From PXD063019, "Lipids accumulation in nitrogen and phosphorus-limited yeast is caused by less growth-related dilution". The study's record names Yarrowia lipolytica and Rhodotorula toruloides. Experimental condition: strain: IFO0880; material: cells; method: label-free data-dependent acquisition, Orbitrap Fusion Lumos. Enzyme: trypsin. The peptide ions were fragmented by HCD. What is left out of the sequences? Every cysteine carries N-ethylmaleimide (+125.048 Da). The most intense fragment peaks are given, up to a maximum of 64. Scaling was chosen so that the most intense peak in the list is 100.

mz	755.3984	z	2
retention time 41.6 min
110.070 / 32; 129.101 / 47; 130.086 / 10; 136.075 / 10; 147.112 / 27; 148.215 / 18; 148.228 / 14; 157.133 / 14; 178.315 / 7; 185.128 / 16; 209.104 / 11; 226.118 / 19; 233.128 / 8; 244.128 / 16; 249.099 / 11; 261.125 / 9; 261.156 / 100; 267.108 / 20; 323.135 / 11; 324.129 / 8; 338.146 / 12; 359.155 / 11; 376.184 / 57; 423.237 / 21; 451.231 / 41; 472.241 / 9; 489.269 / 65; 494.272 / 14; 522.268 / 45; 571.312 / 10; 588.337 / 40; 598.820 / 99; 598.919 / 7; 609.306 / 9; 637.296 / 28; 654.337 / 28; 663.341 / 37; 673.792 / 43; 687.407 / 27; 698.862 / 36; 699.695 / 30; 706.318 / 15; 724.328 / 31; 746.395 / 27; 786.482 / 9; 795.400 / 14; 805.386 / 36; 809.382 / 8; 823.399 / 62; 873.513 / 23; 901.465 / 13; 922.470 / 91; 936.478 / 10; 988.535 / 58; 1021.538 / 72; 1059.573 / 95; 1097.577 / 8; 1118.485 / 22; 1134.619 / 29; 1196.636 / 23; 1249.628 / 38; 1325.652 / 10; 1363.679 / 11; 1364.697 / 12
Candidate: LAEHADSVVVLDNK
P(correct): 0.99
Chemical formula: C65H108N18O23 | Theoretical neutral mass: 1508.7835 Da | Precursor mass error: -0.8 ppm | Share of listed intensity explained: 83% | Cleavages seen: 13 of 13 | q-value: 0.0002 | Residues whose order the peaks leave open: none
Labelled peaks: 110.070 Imm-H, 129.101 y1-H2O, 130.086 y1-NH3, 147.112 y1, 157.133 a2, 185.128 b2, 209.104 internal-HA, 244.128 y2-NH3, 249.099 internal-EH-H2O, 261.156 y2, 267.108 internal-EH, 324.129 internal-HAD, 338.146 internal-AEH, 359.155 y3-NH3, 376.184 y3, 423.237 a4, 451.231 b4, 472.241 y4-NH3, 489.269 y4, 494.272 a5, 522.268 b5, 571.312 y5-NH3, 588.337 y5, 598.820 y11++, 609.306 a6, 637.296 b6, 654.337 y12-H2O++, 663.341 y12++, 687.407 y6, 698.862 y13++, 706.318 b7-H2O, 724.328 b7, 746.395 parent-H2O++, 786.482 y7, 795.400 a8, 805.386 b8-H2O, 823.399 b8, 873.513 y8, 922.470 b9, 988.535 y9, 1021.538 b10, 1059.573 y10, 1134.619 b11, 1196.636 y11, 1363.679 b13